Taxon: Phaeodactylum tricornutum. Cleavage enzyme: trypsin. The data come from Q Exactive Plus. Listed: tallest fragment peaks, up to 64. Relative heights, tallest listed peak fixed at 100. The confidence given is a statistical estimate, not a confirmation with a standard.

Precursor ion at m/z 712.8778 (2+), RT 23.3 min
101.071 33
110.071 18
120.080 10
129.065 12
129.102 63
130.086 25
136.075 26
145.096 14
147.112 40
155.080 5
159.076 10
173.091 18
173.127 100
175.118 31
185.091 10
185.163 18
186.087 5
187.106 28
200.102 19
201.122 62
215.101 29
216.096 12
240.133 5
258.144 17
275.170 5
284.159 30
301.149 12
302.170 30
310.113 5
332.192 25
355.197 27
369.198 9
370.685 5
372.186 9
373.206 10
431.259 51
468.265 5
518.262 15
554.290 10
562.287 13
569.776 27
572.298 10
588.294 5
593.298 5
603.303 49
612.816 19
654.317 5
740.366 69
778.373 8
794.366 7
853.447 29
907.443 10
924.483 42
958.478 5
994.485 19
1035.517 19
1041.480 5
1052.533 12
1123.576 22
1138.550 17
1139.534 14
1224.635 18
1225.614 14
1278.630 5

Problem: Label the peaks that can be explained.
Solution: y1 147.112, y2 275.170, y3 332.192, y4 431.259, y6 603.303, y7 740.366, y7^2+ 370.685, y8 853.447, y9 924.483, y10 1052.533, y11 1123.576, y11^2+ 562.287, y12 1224.635, y12^2+ 612.816, b2 201.122, b3 302.170, b4 373.206, b6 572.298, b10 994.485, b13 1278.630, y1-H2O 129.102, y1-NH3 130.086, y2-NH3 258.144, y10-NH3 1035.517, y10-NH3^2+ 518.262, b3-H2O 284.159, b4-H2O 355.197, b6-H2O 554.290, a2 173.127, int. TA-CO 145.096, int. TA-H2O 155.080, int. TA 173.091, int. GQ 186.087, int. DV-CO 187.106, int. AQ 200.102, int. DV 215.101, int. TAQ 301.149, int. HGD 310.113, int. TAQA 372.186, imm(Q) 101.071, imm(H) 110.071

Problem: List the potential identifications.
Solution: SLTAQALHGDVGQK
Reliability: 0.99

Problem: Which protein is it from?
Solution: RNA helicase (PHATRDRAFT_27821, B7G0R3), residues 459 to 472.

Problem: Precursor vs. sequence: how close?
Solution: The error is -0.6 ppm relative to the theoretical m/z of 712.8782.

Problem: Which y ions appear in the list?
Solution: y1, y2, y3, y4, y6, y7, y8, y9, y10, y11 and y12.

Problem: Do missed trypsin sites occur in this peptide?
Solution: None present.